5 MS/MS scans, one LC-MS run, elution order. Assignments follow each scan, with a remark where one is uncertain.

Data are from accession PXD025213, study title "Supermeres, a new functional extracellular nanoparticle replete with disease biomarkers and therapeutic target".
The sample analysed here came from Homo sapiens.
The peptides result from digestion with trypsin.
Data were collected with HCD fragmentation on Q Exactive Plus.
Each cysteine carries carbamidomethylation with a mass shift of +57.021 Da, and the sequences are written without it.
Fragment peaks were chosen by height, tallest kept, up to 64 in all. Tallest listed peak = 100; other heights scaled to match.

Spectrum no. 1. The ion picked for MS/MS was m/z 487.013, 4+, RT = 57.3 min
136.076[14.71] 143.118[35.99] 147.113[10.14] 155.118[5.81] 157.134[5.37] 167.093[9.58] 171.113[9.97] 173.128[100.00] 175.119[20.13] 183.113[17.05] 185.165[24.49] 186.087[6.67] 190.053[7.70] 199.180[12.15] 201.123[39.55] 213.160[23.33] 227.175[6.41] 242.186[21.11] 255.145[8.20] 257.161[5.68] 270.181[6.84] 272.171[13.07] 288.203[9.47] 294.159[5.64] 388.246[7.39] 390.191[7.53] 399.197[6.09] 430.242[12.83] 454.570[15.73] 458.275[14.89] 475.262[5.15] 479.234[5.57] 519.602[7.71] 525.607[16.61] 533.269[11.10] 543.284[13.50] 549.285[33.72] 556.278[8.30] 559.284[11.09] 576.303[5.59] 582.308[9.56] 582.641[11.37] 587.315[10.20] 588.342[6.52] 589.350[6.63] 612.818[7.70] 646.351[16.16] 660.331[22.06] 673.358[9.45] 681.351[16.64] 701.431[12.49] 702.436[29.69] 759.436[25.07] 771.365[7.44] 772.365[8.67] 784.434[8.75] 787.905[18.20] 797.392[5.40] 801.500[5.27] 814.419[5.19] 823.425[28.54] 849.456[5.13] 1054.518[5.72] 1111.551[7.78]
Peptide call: not identified

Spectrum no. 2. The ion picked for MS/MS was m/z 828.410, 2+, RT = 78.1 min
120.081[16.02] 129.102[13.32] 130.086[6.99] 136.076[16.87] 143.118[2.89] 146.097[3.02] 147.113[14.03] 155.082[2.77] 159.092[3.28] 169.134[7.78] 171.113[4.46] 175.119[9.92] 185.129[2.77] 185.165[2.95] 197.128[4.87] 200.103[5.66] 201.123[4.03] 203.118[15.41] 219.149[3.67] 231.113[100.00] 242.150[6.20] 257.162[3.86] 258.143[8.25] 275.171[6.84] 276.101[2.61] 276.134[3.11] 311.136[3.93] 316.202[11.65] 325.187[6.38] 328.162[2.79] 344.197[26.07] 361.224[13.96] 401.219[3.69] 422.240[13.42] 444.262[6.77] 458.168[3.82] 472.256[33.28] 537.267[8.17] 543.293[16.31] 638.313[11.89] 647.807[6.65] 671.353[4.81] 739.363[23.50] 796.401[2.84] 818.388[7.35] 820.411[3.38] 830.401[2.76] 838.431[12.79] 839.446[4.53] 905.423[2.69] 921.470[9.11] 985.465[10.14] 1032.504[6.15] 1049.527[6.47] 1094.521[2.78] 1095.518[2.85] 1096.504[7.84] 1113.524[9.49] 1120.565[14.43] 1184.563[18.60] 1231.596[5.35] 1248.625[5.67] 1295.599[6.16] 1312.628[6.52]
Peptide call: (+26)-FGIQAQM(ox)VTTDFQK
Probability: 90%
Other contenders: nothing close
Calculated mass: 1654.8025 Da; Bond coverage: 12 of 13; Species: Homo sapiens; Order not shown by the fragments: F1-G2
Fragment assignments:
120.081[16.02][immonium F] 129.102[13.32][y1-H2O] 130.086[6.99][y1-NH3] 136.076[16.87][unknown] 143.118[2.89][internal GI-CO] 146.097[3.02][a1] 147.113[14.03][y1] 155.082[2.77][unknown] 159.092[3.28][unknown] 169.134[7.78][unknown] 171.113[4.46][internal GI] 175.119[9.92][unknown] 185.129[2.77][unknown] 185.165[2.95][unknown] 197.128[4.87][unknown] 200.103[5.66][internal QA] 201.123[4.03][internal VT] 203.118[15.41][a2] 219.149[3.67][unknown] 231.113[100.00][b2] 242.150[6.20][internal IQ] 257.162[3.86][y2-H2O] 258.143[8.25][y2-NH3] 275.171[6.84][y2] 276.101[2.61][internal QM(ox)] 276.134[3.11][internal FQ] 311.136[3.93][unknown] 316.202[11.65][a3] 325.187[6.38][unknown] 328.162[2.79][internal QAQ] 344.197[26.07][b3] 361.224[13.96][unknown] 401.219[3.69][unknown] 422.240[13.42][y3] 444.262[6.77][a4] 458.168[3.82][unknown] 472.256[33.28][b4] 537.267[8.17][y4] 543.293[16.31][b5] 638.313[11.89][y5] 647.807[6.65][y11-H2O²⁺] 671.353[4.81][b6] 739.363[23.50][y6] 796.401[2.84][unknown] 818.388[7.35][b7] 820.411[3.38][unknown] 830.401[2.76][unknown] 838.431[12.79][y7] 839.446[4.53][unknown] 905.423[2.69][unknown] 921.470[9.11][y8-CH4SO] 985.465[10.14][y8] 1032.504[6.15][unknown] 1049.527[6.47][y9-CH4SO] 1094.521[2.78][unknown] 1095.518[2.85][y9-H2O] 1096.504[7.84][y9-NH3] 1113.524[9.49][y9] 1120.565[14.43][y10-CH4SO] 1184.563[18.60][y10] 1231.596[5.35][unknown] 1248.625[5.67][y11-CH4SO] 1295.599[6.16][y11-NH3] 1312.628[6.52][y11]

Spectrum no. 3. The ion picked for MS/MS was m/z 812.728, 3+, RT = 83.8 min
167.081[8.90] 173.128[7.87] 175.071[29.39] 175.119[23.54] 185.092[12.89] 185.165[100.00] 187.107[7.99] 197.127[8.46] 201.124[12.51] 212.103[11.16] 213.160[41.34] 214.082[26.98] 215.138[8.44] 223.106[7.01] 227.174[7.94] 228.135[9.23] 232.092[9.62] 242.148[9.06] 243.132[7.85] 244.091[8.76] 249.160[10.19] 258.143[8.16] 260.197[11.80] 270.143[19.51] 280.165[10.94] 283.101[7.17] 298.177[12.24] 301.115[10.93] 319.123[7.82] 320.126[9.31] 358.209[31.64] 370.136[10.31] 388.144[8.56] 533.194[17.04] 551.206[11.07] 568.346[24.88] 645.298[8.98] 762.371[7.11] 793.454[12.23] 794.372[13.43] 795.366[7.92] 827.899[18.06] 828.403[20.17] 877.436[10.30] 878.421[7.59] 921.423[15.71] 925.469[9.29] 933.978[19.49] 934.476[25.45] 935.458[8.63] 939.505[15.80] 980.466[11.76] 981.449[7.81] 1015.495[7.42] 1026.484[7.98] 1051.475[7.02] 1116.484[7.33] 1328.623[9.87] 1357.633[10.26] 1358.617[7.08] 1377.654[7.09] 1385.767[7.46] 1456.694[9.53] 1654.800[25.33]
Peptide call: SSGSVLAGQVNIYSCNYSVLCR picked at isotope +2
Probability: 40%
Other contenders: nothing close
Fragment assignments:
167.081[8.90][unknown] 173.128[7.87][unknown] 175.071[29.39][b2] 175.119[23.54][y1] 185.092[12.89][unknown] 185.165[100.00][unknown] 187.107[7.99][unknown] 197.127[8.46][unknown] 201.124[12.51][unknown] 212.103[11.16][unknown] 213.160[41.34][unknown] 214.082[26.98][b3-H2O] 215.138[8.44][unknown] 223.106[7.01][unknown] 227.174[7.94][unknown] 228.135[9.23][unknown] 232.092[9.62][b3] 242.148[9.06][unknown] 243.132[7.85][unknown] 244.091[8.76][unknown] 249.160[10.19][unknown] 258.143[8.16][unknown] 260.197[11.80][unknown] 270.143[19.51][unknown] 280.165[10.94][unknown] 283.101[7.17][unknown] 298.177[12.24][unknown] 301.115[10.93][b4-H2O] 319.123[7.82][b4] 320.126[9.31][unknown] 358.209[31.64][unknown] 370.136[10.31][unknown] 388.144[8.56][unknown] 533.194[17.04][unknown] 551.206[11.07][unknown] 568.346[24.88][unknown] 645.298[8.98][unknown] 762.371[7.11][unknown] 793.454[12.23][unknown] 794.372[13.43][unknown] 795.366[7.92][unknown] 827.899[18.06][unknown] 828.403[20.17][unknown] 877.436[10.30][unknown] 878.421[7.59][unknown] 921.423[15.71][unknown] 925.469[9.29][unknown] 933.978[19.49][unknown] 934.476[25.45][unknown] 935.458[8.63][unknown] 939.505[15.80][unknown] 980.466[11.76][unknown] 981.449[7.81][unknown] 1015.495[7.42][unknown] 1026.484[7.98][unknown] 1051.475[7.02][unknown] 1116.484[7.33][unknown] 1328.623[9.87][unknown] 1357.633[10.26][unknown] 1358.617[7.08][unknown] 1377.654[7.09][unknown] 1385.767[7.46][unknown] 1456.694[9.53][unknown] 1654.800[25.33][unknown]

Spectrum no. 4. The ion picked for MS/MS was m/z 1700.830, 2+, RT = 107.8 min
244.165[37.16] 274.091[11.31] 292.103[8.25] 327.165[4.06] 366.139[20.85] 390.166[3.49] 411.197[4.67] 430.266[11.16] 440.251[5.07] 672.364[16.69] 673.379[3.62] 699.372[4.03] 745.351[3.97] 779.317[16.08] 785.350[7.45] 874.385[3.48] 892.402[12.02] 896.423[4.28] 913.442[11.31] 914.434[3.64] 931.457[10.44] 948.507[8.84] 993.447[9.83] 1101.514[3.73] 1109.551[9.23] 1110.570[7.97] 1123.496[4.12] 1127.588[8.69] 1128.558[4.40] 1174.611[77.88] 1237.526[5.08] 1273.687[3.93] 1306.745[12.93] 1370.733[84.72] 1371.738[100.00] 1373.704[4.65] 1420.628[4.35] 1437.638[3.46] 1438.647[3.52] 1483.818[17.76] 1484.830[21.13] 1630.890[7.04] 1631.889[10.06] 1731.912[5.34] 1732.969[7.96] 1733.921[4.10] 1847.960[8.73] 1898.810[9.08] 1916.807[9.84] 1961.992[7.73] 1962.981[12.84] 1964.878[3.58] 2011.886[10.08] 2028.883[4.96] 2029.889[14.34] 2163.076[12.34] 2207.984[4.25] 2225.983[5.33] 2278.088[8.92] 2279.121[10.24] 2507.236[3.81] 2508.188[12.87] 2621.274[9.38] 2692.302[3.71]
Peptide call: YSSDPTGALTEDSIDDTFLPVPEYINQSVPK picked at isotope +2
Probability: 99%
Other contenders: nothing close
Calculated mass: 3397.6089 Da; Bond coverage: 15 of 30; Species: Homo sapiens; Order not shown by the fragments: Y1-A8, E11-D12, S13-I14, P22-E23, Y24-I25, N26-Q27, S28-V29, P30-K31
Fragment assignments:
244.165[37.16][y2] 274.091[11.31][unknown] 292.103[8.25][unknown] 327.165[4.06][internal PTGA] 366.139[20.85][unknown] 390.166[3.49][internal PEY] 411.197[4.67][unknown] 430.266[11.16][y4] 440.251[5.07][internal PTGAL] 672.364[16.69][y6] 673.379[3.62][unknown] 699.372[4.03][internal PVPEYI] 745.351[3.97][internal PEYINQ] 779.317[16.08][b8] 785.350[7.45][unknown] 874.385[3.48][b9-H2O] 892.402[12.02][b9] 896.423[4.28][unknown] 913.442[11.31][unknown] 914.434[3.64][unknown] 931.457[10.44][unknown] 948.507[8.84][y8] 993.447[9.83][b10] 1101.514[3.73][unknown] 1109.551[9.23][unknown] 1110.570[7.97][unknown] 1123.496[4.12][unknown] 1127.588[8.69][unknown] 1128.558[4.40][unknown] 1174.611[77.88][y10] 1237.526[5.08][b12] 1273.687[3.93][y11] 1306.745[12.93][unknown] 1370.733[84.72][y12] 1371.738[100.00][y12+i] 1373.704[4.65][unknown] 1420.628[4.35][unknown] 1437.638[3.46][b14] 1438.647[3.52][b14+i] 1483.818[17.76][y13] 1484.830[21.13][y13+i] 1630.890[7.04][y14] 1631.889[10.06][y14+i] 1731.912[5.34][y15] 1732.969[7.96][unknown] 1733.921[4.10][unknown] 1847.960[8.73][unknown] 1898.810[9.08][unknown] 1916.807[9.84][unknown] 1961.992[7.73][y17] 1962.981[12.84][y17+i] 1964.878[3.58][unknown] 2011.886[10.08][unknown] 2028.883[4.96][b19] 2029.889[14.34][b19+i] 2163.076[12.34][unknown] 2207.984[4.25][unknown] 2225.983[5.33][unknown] 2278.088[8.92][unknown] 2279.121[10.24][unknown] 2507.236[3.81][y22] 2508.188[12.87][unknown] 2621.274[9.38][unknown] 2692.302[3.71][unknown]

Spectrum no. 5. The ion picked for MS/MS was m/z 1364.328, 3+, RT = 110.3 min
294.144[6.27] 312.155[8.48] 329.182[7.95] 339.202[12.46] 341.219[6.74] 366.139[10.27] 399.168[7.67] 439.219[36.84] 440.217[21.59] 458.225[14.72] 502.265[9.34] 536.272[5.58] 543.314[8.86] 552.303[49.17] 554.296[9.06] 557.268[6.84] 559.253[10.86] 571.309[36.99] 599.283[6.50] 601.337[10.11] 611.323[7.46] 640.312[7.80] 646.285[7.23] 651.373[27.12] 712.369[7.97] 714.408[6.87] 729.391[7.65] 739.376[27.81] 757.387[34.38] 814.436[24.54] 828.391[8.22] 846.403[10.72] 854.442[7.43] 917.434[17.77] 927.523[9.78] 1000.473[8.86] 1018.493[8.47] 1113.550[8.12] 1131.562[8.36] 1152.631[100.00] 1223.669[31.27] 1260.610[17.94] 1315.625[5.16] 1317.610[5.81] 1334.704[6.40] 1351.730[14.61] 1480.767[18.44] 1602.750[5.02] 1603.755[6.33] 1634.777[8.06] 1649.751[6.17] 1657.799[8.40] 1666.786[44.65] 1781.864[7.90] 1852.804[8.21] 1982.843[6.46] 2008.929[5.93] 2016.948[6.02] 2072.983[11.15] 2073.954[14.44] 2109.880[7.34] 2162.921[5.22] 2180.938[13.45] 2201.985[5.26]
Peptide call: ETVQLWPGPSGYSSLATLEGSM(ox)DGEEQAPQLYVLYEK picked at isotope +2
Probability: 99%
Other contenders: nothing close
Calculated mass: 4087.9249 Da; Bond coverage: 16 of 36; Species: Homo sapiens; Order not shown by the fragments: E1-Q4, G8-Y12, S13-L18, E19-M22, D23-E25, P29-Q30, Y35-K37
Fragment assignments:
294.144[6.27][unknown] 312.155[8.48][b3-H2O] 329.182[7.95][internal TVQ] 339.202[12.46][internal PQL] 341.219[6.74][internal VQL] 366.139[10.27][unknown] 399.168[7.67][unknown] 439.219[36.84][y3] 440.217[21.59][b4-H2O] 458.225[14.72][b4] 502.265[9.34][internal PQLY] 536.272[5.58][unknown] 543.314[8.86][a5] 552.303[49.17][y4] 554.296[9.06][unknown] 557.268[6.84][unknown] 559.253[10.86][internal PGPSGY] 571.309[36.99][b5] 599.283[6.50][unknown] 601.337[10.11][internal PQLYV] 611.323[7.46][unknown] 640.312[7.80][unknown] 646.285[7.23][unknown] 651.373[27.12][y5] 712.369[7.97][unknown] 714.408[6.87][unknown] 729.391[7.65][a6] 739.376[27.81][b6-H2O] 757.387[34.38][b6] 814.436[24.54][y6] 828.391[8.22][unknown] 846.403[10.72][unknown] 854.442[7.43][b7] 917.434[17.77][unknown] 927.523[9.78][y7] 1000.473[8.86][unknown] 1018.493[8.47][unknown] 1113.550[8.12][unknown] 1131.562[8.36][unknown] 1152.631[100.00][y9] 1223.669[31.27][y10] 1260.610[17.94][unknown] 1315.625[5.16][b12] 1317.610[5.81][unknown] 1334.704[6.40][y11-NH3] 1351.730[14.61][y11] 1480.767[18.44][y12] 1602.750[5.02][unknown] 1603.755[6.33][unknown] 1634.777[8.06][y31-CH4SO²⁺] 1649.751[6.17][unknown] 1657.799[8.40][unknown] 1666.786[44.65][y31²⁺] 1781.864[7.90][y15] 1852.804[8.21][unknown] 1982.843[6.46][unknown] 2008.929[5.93][unknown] 2016.948[6.02][unknown] 2072.983[11.15][unknown] 2073.954[14.44][unknown] 2109.880[7.34][unknown] 2162.921[5.22][unknown] 2180.938[13.45][unknown] 2201.985[5.26][y19]